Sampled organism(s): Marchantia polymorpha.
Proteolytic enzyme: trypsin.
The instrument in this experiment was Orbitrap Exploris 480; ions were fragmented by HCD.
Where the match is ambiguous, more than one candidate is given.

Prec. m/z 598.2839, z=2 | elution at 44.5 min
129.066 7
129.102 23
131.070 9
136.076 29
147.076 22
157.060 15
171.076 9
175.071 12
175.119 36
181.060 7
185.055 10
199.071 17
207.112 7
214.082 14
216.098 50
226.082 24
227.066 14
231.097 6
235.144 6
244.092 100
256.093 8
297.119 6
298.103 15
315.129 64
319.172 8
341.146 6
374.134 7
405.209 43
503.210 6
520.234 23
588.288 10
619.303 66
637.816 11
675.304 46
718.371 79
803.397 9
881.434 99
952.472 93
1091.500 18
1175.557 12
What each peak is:
175.119,y1
405.209,y3
520.234,y4
619.303,y5
718.371,y6
881.434,y7
952.472,y8
244.092,b2
315.129,b3
503.210,y4-NH3
226.082,b2-H2O
227.066,b2-NH3
297.119,b3-H2O
298.103,b3-NH3
216.098,a2
231.097,int. TE
136.076,immonium Y
Peptide matches:
- NEAYVVDTER 99%
Modifications: none
Precursor mass error: +1.3 ppm
Share of listed intensity explained: 72%
Bonds covered: 7 of 9
Neutral mass: 1194.553 Da
Stretches of unproven order: N1-E2, T8-E9
Further peaks fit a co-eluting peptide: SSGSSLVGDSIKPGSDGSR, 3+, precursor 598.29. Ions: b2 175.071, y3 319.172, y7 675.304, y8 803.397, y12 1175.557